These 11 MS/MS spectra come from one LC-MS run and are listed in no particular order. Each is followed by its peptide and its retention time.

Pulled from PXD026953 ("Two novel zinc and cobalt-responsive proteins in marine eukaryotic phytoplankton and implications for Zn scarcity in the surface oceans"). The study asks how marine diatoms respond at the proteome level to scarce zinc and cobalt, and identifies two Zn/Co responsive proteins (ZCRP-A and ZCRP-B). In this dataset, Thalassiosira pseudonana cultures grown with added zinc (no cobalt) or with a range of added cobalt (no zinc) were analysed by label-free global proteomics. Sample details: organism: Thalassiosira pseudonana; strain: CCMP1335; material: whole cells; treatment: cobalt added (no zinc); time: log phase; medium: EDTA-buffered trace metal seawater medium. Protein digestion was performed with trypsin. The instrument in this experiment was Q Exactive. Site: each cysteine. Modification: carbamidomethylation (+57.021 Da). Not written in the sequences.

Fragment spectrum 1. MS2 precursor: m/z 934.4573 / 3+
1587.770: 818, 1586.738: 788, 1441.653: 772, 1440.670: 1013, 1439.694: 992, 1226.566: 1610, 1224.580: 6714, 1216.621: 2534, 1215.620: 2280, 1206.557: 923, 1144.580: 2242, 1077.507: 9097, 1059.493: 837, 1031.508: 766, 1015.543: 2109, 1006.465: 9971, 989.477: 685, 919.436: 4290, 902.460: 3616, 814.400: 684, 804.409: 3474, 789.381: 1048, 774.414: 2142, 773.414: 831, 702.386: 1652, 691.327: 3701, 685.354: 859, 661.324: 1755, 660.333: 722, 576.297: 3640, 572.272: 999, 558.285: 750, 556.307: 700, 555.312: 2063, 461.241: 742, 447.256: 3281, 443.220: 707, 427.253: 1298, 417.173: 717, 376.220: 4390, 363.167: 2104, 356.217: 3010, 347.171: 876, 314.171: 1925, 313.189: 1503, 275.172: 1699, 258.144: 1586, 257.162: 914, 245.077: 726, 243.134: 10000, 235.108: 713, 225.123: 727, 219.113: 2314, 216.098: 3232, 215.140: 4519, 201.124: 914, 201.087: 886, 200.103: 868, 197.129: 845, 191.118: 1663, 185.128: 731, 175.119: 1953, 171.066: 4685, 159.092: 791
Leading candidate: LELAQFAELEAFSQFASDLDEATQK
ID confidence: 99%
Competing matches: none
Ion assignments: 185.128 -> internal-LA, 191.118 -> internal-FA-CO, 200.103 -> internal-AQ, 201.087 -> internal-AE, 215.140 -> a2, 216.098 -> internal-SQ, 219.113 -> internal-FA, 225.123 -> b2-H2O, 235.108 -> internal-FS, 243.134 -> b2, 245.077 -> internal-DE, 257.162 -> y2-H2O, 258.144 -> y2-NH3, 275.172 -> y2, 313.189 -> internal-LAQ, 314.171 -> internal-ELA, 347.171 -> internal-AQF, 356.217 -> b3, 363.167 -> internal-FSQ, 376.220 -> y3, 427.253 -> b4, 447.256 -> y4, 461.241 -> internal-FAEL, 555.312 -> b5, 558.285 -> y5-H2O, 576.297 -> y5, 685.354 -> b6-NH3, 691.327 -> y6, 702.386 -> b6, 773.414 -> b7, 804.409 -> y7, 902.460 -> b8, 919.436 -> y8, 1006.465 -> y9, 1015.543 -> b9, 1059.493 -> y10-H2O, 1077.507 -> y10, 1144.580 -> b10, 1206.557 -> y11-H2O, 1215.620 -> b11, 1216.621 -> b11+i, 1224.580 -> y11, 1586.738 -> y14
RT (min): 149.8

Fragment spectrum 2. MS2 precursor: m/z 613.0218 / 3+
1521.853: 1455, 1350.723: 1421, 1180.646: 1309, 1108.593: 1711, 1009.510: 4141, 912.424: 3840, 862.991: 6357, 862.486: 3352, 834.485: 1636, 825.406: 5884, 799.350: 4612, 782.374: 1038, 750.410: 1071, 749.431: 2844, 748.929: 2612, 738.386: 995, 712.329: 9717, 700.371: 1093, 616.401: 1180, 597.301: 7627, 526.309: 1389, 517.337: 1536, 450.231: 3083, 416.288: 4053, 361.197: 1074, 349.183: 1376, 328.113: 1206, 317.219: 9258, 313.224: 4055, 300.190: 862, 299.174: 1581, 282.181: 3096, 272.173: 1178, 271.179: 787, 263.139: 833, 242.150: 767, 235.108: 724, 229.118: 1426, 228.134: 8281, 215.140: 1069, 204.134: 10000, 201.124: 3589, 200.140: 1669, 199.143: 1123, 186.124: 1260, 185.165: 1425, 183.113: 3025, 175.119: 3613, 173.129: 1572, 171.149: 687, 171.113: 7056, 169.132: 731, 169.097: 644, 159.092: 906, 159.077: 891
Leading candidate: IGGIAARPDAAEVVTVLGK
ID confidence: 99%
Competing matches: none
Ion assignments: 171.113 -> b2, 186.124 -> y2-H2O, 200.140 -> a3, 204.134 -> y2, 228.134 -> b3, 242.150 -> internal-GIA, 299.174 -> internal-GGIA, 300.190 -> y3-NH3, 317.219 -> y3, 416.288 -> y4, 517.337 -> y5, 616.401 -> y6, 748.929 -> y15^2, 749.431 -> y15^2+i, 862.486 -> y18^2, 862.991 -> y18^2+i, 1180.646 -> y12-H2O
RT (min): 139.1

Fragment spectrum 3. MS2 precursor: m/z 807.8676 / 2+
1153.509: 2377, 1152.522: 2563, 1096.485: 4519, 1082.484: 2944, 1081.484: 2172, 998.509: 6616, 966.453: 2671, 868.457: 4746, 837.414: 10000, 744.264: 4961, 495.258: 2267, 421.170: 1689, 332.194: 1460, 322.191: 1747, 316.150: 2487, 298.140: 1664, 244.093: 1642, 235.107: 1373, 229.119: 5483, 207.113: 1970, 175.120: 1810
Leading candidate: IDSFADEPSSAYGQK
ID confidence: 99%
Competing matches: none
Ion assignments: 207.113 -> internal-SF-CO, 229.119 -> b2, 235.107 -> internal-SF, 298.140 -> b3-H2O, 316.150 -> b3, 332.194 -> y3, 421.170 -> internal-DSFA, 495.258 -> y4, 837.414 -> y8, 966.453 -> y9, 1081.484 -> y10, 1152.522 -> y11
RT (min): 55.2

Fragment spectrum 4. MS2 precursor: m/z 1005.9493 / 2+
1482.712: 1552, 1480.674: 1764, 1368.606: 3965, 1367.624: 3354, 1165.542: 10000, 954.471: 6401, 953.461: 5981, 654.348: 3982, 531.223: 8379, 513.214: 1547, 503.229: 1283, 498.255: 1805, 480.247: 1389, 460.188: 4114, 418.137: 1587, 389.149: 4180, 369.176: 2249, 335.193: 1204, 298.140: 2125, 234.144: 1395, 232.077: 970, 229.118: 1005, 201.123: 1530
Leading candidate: DLCAAISDPDPSDGVYTSK
ID confidence: 99%
Competing matches: none
Ion assignments: 201.123 -> a2, 229.118 -> b2, 232.077 -> internal-CA, 234.144 -> y2, 335.193 -> y3, 389.149 -> b3, 460.188 -> b4, 480.247 -> y4-H2O, 498.255 -> y4, 503.229 -> a5, 513.214 -> b5-H2O, 531.223 -> b5, 654.348 -> y6, 953.461 -> y9, 954.471 -> y9+i, 1165.542 -> y11, 1480.674 -> y14
RT (min): 73.1

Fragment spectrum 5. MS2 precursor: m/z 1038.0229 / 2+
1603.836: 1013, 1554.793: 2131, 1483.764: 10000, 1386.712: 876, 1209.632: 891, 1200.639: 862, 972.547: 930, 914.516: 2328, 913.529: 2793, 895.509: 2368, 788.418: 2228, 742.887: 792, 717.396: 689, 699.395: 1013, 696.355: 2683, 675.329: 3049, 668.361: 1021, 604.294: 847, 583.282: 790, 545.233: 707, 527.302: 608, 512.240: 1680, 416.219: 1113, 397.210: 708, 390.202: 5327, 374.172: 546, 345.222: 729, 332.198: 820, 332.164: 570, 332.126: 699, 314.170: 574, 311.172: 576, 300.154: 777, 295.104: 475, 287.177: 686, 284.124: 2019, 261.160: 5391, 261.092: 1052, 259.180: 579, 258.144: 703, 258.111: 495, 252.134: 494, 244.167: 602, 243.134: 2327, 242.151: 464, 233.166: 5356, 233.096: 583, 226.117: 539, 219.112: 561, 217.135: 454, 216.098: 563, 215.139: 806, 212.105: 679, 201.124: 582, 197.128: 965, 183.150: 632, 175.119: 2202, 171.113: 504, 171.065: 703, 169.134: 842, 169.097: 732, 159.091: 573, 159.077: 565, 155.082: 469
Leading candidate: FLEMAPADLDALIAAEEQK
ID confidence: 99%
Competing matches: none
Ion assignments: 169.097 -> internal-AP, 215.139 -> internal-LE-CO, 233.096 -> internal-EM-CO, 233.166 -> a2, 243.134 -> internal-LE, 258.111 -> internal-EQ, 258.144 -> y2-NH3, 261.092 -> internal-EM, 261.160 -> b2, 284.124 -> internal-PAD, 300.154 -> internal-ADL, 332.126 -> internal-EMA, 374.172 -> internal-LEM, 390.202 -> b3, 397.210 -> internal-PADL, 604.294 -> y5, 675.329 -> y6, 788.418 -> y7, 972.547 -> y9, 1200.639 -> y11, 1386.712 -> y13, 1483.764 -> y14, 1554.793 -> y15
RT (min): 144.4

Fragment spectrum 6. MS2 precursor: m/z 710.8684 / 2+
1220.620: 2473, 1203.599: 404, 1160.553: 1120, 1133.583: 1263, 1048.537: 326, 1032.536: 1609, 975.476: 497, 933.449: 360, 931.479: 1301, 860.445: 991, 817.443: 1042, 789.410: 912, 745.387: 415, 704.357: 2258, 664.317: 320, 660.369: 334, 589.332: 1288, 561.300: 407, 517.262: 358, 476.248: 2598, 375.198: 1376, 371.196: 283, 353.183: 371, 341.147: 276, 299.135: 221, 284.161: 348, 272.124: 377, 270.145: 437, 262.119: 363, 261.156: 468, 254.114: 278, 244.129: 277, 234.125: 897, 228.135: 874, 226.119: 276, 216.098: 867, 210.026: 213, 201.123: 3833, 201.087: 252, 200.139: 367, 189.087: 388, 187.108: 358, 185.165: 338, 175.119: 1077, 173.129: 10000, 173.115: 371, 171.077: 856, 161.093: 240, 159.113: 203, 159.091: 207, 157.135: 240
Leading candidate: SISTTNLDLTNNK
ID confidence: 99%
Competing matches: none
Ion assignments: 161.093 -> internal-ST-CO, 171.077 -> internal-ST-H2O, 173.129 -> a2, 189.087 -> internal-ST, 200.139 -> internal-NL-CO, 201.123 -> b2, 216.098 -> internal-TN, 228.135 -> internal-NL, 244.129 -> y2-NH3, 261.156 -> y2, 270.145 -> b3-H2O, 371.196 -> b4-H2O, 375.198 -> y3, 476.248 -> y4, 589.332 -> y5, 704.357 -> y6, 817.443 -> y7, 931.479 -> y8, 1032.536 -> y9, 1133.583 -> y10, 1203.599 -> y11-NH3, 1220.620 -> y11
RT (min): 58.5

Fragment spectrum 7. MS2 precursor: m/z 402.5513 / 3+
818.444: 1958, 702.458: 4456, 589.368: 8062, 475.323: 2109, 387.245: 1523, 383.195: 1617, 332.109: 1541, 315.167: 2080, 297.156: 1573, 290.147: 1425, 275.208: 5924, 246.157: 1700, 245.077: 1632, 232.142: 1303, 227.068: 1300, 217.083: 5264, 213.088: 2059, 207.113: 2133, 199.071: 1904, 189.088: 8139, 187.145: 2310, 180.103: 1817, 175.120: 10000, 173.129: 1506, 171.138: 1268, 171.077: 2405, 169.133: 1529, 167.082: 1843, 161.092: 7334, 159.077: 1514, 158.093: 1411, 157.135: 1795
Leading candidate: TSEDAINSIKK
ID confidence: 99%
Competing matches: none
Ion assignments: 161.092 -> a2, 171.077 -> b2-H2O, 189.088 -> b2, 199.071 -> internal-SE-H2O, 217.083 -> internal-SE, 227.068 -> internal-ED-H2O, 245.077 -> internal-ED, 275.208 -> y2, 297.156 -> internal-INS-H2O, 315.167 -> internal-INS, 332.109 -> internal-SED, 387.245 -> y7^2, 475.323 -> y4, 589.368 -> y5, 702.458 -> y6
RT (min): 32.3

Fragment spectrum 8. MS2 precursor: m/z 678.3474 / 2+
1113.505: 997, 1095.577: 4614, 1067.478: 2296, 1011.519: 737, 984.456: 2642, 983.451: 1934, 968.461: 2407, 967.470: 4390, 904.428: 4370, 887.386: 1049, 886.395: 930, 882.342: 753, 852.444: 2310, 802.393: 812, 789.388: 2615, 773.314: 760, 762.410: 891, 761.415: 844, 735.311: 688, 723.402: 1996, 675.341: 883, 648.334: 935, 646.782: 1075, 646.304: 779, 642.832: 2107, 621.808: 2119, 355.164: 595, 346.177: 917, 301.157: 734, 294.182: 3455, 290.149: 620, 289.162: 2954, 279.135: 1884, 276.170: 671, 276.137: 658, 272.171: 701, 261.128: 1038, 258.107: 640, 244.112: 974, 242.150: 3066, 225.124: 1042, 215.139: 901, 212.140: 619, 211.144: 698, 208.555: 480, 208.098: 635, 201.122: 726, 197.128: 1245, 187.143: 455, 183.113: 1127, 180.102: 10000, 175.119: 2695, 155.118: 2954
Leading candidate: IM[Oxidation]KDEGTSALFK
ID confidence: 99%
Competing matches: none
Ion assignments: 197.128 -> b2-CH4SO, 261.128 -> b2, 276.170 -> y2-H2O, 294.182 -> y2, 621.808 -> y11^2, 723.402 -> y7, 852.444 -> y8, 967.470 -> y9, 1095.577 -> y10
RT (min): 47.9

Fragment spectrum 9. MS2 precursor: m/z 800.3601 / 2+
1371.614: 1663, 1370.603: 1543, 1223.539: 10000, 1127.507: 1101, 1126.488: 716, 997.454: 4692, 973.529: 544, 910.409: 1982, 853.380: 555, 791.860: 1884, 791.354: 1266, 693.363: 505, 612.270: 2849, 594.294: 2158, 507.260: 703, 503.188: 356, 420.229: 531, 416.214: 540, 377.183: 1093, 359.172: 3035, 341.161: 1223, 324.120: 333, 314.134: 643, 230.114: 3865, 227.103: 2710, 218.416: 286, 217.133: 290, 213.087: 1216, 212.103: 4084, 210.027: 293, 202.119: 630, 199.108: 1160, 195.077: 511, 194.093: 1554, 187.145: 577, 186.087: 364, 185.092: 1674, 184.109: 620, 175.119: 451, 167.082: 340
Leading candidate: QTFPESGCVSSCLK
ID confidence: 99%
Competing matches: none
Ion assignments: 199.108 -> internal-PE-CO, 202.119 -> a2, 212.103 -> b2-H2O, 213.087 -> b2-NH3, 227.103 -> internal-PE, 230.114 -> b2, 314.134 -> internal-PES, 359.172 -> b3-H2O, 377.183 -> b3, 420.229 -> y3, 507.260 -> y4, 594.294 -> y5, 612.270 -> y11^2, 693.363 -> y6, 791.354 -> prec-H2O^2, 791.860 -> prec-NH3^2, 853.380 -> y7, 910.409 -> y8, 997.454 -> y9, 1126.488 -> y10, 1223.539 -> y11, 1370.603 -> y12, 1371.614 -> y12+i
RT (min): 61.9

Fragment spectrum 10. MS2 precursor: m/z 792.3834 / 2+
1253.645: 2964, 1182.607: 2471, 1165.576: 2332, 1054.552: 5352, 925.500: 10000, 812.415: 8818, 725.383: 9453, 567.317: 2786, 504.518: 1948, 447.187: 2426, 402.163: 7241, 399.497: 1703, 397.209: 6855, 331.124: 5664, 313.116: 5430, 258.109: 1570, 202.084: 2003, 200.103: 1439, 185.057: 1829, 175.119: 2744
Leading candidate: DSQAQELSGTGLSYK
ID confidence: 99%
Competing matches: none
Ion assignments: 185.057 -> b2-H2O, 200.103 -> internal-QA, 258.109 -> internal-QE, 313.116 -> b3-H2O, 331.124 -> b3, 397.209 -> y3, 402.163 -> b4, 567.317 -> y5, 725.383 -> y7, 812.415 -> y8, 925.500 -> y9, 1054.552 -> y10, 1165.576 -> y11-NH3, 1182.607 -> y11, 1253.645 -> y12
RT (min): 58.7

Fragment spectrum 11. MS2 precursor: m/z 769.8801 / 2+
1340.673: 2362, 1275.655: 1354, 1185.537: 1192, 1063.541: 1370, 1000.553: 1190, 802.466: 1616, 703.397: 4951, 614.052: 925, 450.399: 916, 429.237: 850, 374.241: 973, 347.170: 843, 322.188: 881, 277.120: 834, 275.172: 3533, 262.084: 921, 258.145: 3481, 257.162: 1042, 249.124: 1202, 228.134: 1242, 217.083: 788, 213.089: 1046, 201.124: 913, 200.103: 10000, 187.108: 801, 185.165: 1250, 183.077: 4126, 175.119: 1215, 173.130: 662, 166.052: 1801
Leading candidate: AQFENM[Oxidation]VSELVQK
ID confidence: 99%
Competing matches: none
Ion assignments: 183.077 -> b2-NH3, 187.108 -> internal-VS, 200.103 -> b2, 217.083 -> internal-SE, 228.134 -> internal-VQ, 249.124 -> internal-FE-CO, 257.162 -> y2-H2O, 258.145 -> y2-NH3, 262.084 -> internal-NM[Oxidation], 275.172 -> y2, 277.120 -> internal-FE, 347.170 -> b3, 374.241 -> y3, 429.237 -> internal-VSEL, 703.397 -> y6, 802.466 -> y7, 1063.541 -> y9, 1275.655 -> y11-CH4SO
RT (min): 92.8